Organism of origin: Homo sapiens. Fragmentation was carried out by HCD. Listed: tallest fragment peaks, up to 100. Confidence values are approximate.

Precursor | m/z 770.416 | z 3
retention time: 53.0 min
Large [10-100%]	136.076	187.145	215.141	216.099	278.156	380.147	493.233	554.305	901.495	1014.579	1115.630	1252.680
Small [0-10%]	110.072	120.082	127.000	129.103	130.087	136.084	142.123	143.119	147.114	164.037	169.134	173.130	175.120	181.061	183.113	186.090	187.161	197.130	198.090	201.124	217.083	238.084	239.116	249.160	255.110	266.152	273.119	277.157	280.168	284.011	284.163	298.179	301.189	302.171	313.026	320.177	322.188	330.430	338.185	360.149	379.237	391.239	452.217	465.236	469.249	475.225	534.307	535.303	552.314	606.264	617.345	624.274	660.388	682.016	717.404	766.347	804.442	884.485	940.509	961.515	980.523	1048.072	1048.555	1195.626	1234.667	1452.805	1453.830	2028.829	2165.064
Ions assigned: 175.12 -> y1+ +R | 322.19 -> y2+ +F | 660.39 -> y5+ +PQL | 717.40 -> y6+ +G | 804.44 -> y7+ +S | 901.50 -> y8+ +P | 1014.58 -> y9+ +L | 1115.63 -> y10+ +T | 1252.68 -> y11+ +H | 1452.81 -> y13+ +TV | 940.51 -> y18++ | 215.14 -> b2+ +TL | 302.17 -> b3+ +S | 1234.67 -> y11-H2O+ | 197.13 -> b2-H2O+ | 284.16 -> b3-H2O+ | 469.25 -> b5-H2O+ | 187.15 -> a2+ | 173.13 -> int LS-CO | 183.11 -> int LS-H2O | 186.09 -> int QG | 198.09 -> int SQ-H2O | 201.12 -> int LS | 216.10 -> int SQ | 239.12 -> int HT | 255.11 -> int SQG-H2O | 273.12 -> int SQG | 280.17 -> int PVT-H2O | 298.18 -> int PVT | 338.19 -> int TVH | 534.31 -> int PVTVH | 110.07 -> imm(H) | 120.08 -> imm(F)
Rank 1: TLSQGSSPVTVHTLPSGPQLFR
How sure: high, 99%
Chemical formula: C102H165N29O32
Theoretical neutral mass: 2308.2175 Da
Intensity explained: 61%
Backbone bonds with an ion: 13 of 21
Protein match: Glucocorticoid modulatory element-binding protein 1 (GMEB1, Q9Y692)
Protein positions: 426-447
Measured neutral mass: 2308.226 Da
Stretches of unproven order: T1-L2, G5-V9, T10-V11, P18-L20